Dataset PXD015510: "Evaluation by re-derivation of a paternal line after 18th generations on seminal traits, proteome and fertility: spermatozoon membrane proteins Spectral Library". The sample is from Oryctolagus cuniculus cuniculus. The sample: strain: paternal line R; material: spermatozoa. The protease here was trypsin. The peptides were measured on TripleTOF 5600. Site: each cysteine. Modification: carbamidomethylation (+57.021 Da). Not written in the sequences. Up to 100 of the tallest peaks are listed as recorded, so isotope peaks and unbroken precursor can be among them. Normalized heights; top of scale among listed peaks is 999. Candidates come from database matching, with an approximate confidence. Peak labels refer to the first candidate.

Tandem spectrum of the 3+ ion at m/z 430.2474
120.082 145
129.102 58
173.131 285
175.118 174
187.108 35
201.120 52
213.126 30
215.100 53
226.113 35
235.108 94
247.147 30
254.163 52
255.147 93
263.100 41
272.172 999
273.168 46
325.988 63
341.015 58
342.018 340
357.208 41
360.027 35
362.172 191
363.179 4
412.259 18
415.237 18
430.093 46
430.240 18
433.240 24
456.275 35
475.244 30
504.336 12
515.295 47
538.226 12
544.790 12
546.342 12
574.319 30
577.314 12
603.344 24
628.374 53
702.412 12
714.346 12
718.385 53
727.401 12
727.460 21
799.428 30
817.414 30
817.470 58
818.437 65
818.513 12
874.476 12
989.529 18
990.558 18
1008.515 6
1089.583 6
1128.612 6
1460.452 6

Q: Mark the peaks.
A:
y1 175.118
y2 272.172
y4 515.295
y5 628.374
y6 727.460
y8 989.529
b2 201.120
y2-NH3 255.147
a2 173.131
internal VD-CO 187.108
internal VD 215.100
internal DF-CO 235.108
internal DF 263.100
internal VDF 362.172
immonium F 120.082

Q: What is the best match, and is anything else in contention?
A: SIVDFVLKDPR [very strong]